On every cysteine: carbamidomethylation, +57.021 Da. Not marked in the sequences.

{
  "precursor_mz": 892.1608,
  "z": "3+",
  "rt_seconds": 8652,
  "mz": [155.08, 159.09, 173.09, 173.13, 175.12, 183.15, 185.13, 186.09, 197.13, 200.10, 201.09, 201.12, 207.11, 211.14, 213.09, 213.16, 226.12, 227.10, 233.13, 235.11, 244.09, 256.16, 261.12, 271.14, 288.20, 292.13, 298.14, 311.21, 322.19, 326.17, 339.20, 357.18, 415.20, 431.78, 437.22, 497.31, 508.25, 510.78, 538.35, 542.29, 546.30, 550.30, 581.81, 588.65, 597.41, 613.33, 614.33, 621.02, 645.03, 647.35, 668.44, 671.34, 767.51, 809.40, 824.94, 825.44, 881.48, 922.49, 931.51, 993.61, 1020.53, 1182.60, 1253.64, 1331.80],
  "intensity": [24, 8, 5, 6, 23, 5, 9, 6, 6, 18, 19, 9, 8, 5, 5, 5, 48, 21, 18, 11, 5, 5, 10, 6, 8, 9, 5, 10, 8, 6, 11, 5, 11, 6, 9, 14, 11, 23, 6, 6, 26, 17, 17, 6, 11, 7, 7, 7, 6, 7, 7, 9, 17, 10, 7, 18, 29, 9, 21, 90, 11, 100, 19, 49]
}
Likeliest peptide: IDWIATCLAEAVPGALPEVAPVILR
Confidence: 90%
PTMs: only the fixed ones
Molecular formula: C123H200N30O34S
Calculated mass: 2673.4564 Da
Explained intensity: 33%
Backbone bonds with an ion: 8 of 24
Neutral mass: 2673.461 Da
Residues the ladder does not order: I1-W3, I4-V12, P13-L16, P17-E18, P21-I23
Fragment annotation: 175.12 is y1+, 288.20 is y2+, 597.41 is y5+, 668.44 is y6+, 767.51 is y7+, 993.61 is y9+, 497.31 is y9++, 1331.80 is y13+, 415.20 is b3+, 201.12 is a2+, 226.12 is internal-PGA, 339.20 is internal-PGAL, 159.09 is immonium W
Probable co-eluting peptide: EAVHIPPLYAAEMAPYLAMVGEFR, 3+, precursor 892.45. Ions: 201.09 is b2+, 322.19 is y2+, 437.22 is b4+, 508.25 is y4+, 550.30 is b5+, 647.35 is b6+, 809.40 is y7+, 1182.60 is y10+

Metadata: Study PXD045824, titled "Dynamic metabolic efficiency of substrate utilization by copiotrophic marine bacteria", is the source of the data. Organisms in this study: Alteromonas macleodii and Ruegeria pomeroyi DSS-3. Conditions of this sample: strain: DSS-3; material: cells; medium: acetate. Proteolysis was carried out with trypsin. Mass spectrometer used: Orbitrap Fusion.